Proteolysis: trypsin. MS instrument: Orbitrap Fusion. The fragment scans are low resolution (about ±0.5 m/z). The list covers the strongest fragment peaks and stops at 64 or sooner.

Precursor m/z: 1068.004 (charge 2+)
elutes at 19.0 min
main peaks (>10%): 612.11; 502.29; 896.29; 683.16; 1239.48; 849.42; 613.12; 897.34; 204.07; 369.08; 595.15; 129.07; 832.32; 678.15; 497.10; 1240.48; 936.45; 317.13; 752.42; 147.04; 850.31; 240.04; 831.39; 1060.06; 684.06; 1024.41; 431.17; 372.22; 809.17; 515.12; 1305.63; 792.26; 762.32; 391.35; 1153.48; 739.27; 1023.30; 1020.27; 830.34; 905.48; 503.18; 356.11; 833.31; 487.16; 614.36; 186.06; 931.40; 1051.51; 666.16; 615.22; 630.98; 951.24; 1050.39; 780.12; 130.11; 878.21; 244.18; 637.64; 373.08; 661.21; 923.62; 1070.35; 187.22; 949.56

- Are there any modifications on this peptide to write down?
  Yes, it has cyclisation to pyroglutamate on the N-terminus.

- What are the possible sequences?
  [Gln->pyro-Glu]-QQEQDANVSESSPHIANIGK - high

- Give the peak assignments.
  - y1-H2O, 129.07
- y1, 147.04
- y2-H2O, 186.06
- y2, 204.07
- b2, 240.04
- y3, 317.13
- b3, 369.08
- y4, 431.17
- b4, 497.10
- y5, 502.29
- y5 13C, 503.18
- b5-NH3, 595.15
- b5, 612.11
- b5 13C, 613.12
- b6-NH3, 666.16
- b6, 683.16
- b6 13C, 684.06
- y7, 752.42
- y15 2+, 762.32
- b7-NH3, 780.12
- y8-H2O, 831.39
- y8, 849.42
- y8 13C, 850.31
- b8-H2O, 878.21
- b8, 896.29
- b8 13C, 897.34
- y9, 936.45
- y12, 1239.48
- y12 13C, 1240.48

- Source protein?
  F-actin-capping protein subunit beta (cpb, P48603, Drosophila melanogaster), residues 196 to 215.

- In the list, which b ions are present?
  b2, b3, b4, b5, b6 and b8.

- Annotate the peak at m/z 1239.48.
  m/z 1239.48: y12, the last 12 residues (SESSPHIANIGK), charge 1+.